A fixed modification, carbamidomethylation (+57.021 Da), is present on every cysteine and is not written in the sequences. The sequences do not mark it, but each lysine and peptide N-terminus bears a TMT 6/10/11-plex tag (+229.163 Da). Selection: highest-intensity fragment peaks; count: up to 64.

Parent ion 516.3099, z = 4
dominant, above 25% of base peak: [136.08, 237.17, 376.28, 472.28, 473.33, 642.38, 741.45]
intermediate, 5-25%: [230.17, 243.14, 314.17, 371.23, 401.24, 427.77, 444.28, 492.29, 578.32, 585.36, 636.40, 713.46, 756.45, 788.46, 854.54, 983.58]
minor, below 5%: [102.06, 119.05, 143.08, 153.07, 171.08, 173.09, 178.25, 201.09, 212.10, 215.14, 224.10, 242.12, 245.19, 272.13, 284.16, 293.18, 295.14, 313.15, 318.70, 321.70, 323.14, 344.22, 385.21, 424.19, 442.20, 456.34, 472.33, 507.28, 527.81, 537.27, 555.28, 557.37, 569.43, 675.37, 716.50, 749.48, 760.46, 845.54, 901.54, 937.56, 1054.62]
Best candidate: NGALGVIEAASTIYPK [99%]
Modifications: only the fixed ones; Molecular formula: C88[13C]8H158N20[15N]2O27; Theoretical neutral mass: 2061.1876 Da; Error: +11.1 ppm; Explained intensity: 80%; Backbone bonds with an ion: 14 of 15; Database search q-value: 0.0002; Neutral mass: 2061.210 Da; Stretches of unproven order: S11-T12
Marked peaks: 376.28 (y1), 473.33 (y2), 237.17 (y2(2+)), 636.40 (y3), 318.70 (y3(2+)), 749.48 (y4), 937.56 (y6), 344.22 (b1), 401.24 (b2), 472.28 (b3), 585.36 (b4), 642.38 (b5), 741.45 (b6), 854.54 (b7), 983.58 (b8), 1054.62 (b9), 444.28 (a3), 557.37 (a4), 713.46 (a6), 143.08 (internal AA), 173.09 (internal EA-CO), 201.09 (internal EA), 215.14 (internal TI), 243.14 (internal IE), 272.13 (internal EAA), 314.17 (internal IEA), 385.21 (internal IEAA), 102.06 (immonium E), 136.08 (immonium Y), 230.17 (cleaved tag)

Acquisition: Organism(s): Desulfitobacterium hafniense DCB-2. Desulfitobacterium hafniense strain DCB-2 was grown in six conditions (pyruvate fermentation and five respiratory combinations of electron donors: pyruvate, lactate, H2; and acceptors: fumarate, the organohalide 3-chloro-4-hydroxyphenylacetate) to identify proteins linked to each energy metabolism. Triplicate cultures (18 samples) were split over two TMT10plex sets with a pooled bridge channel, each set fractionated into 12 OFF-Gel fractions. The sample: strain: DCB-2; material: cells; extract: OFF-Gel peptide fraction; fraction: 07. The proteins were cleaved with trypsin. Acquisition: HCD on Orbitrap Fusion Lumos.